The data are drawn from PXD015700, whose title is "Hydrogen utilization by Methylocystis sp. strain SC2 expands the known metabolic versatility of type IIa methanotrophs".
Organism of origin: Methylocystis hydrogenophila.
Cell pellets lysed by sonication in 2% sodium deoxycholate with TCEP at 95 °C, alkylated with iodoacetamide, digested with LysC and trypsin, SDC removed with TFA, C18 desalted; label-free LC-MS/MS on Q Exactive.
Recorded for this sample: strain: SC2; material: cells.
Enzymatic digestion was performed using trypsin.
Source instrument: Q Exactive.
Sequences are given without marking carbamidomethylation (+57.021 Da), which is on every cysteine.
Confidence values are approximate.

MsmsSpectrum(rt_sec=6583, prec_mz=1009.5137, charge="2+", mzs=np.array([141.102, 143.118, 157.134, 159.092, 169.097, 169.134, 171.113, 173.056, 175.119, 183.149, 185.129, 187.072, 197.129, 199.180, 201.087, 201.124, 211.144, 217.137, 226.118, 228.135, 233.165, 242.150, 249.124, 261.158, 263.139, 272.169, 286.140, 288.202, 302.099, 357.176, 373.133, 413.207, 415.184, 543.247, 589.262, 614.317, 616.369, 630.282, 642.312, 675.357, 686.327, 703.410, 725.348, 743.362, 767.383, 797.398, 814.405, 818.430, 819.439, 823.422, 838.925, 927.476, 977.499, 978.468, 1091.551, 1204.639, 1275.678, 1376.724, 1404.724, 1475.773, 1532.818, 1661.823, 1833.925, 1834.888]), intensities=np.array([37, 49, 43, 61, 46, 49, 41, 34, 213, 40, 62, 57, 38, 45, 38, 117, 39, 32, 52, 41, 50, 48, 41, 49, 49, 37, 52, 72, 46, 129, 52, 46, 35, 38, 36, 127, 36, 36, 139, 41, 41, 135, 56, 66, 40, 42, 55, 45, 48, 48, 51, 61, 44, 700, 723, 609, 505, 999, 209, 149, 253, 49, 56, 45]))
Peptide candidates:
#1 ALGDEGVTALICDSTNILR	0.99
Modified residues: only the fixed ones
Elemental formula: C84H144N24O31S
Bonds covered: 15 of 18
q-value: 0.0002
Precursor neutral mass: 2017.013 Da
Ion assignments: 1376.724 y12, 1091.551 y9, 978.468 y8, 1204.639 y10, 1275.678 y11, 1532.818 y14, 175.119 y1, 1475.773 y13, 642.312 b7, 703.410 y6, 357.176 b4, 614.317 a7, 201.124 int(VT), 288.202 y2, 743.362 b8, 185.129 b2, 927.476 b10, 187.072 int(EG), 1833.925 y17, 725.348 b8-H2O, 814.405 b9, 286.140 int(LGD), 143.118 int(LG-CO), 1661.823 y15, 242.150 b3, 302.099 int(GDE), 818.430 y7, 157.134 a2, 171.113 int(LG), 228.135 int(NI), 543.247 b6, 616.369 y5, 415.184 int(LGDE), 173.056 int(GD)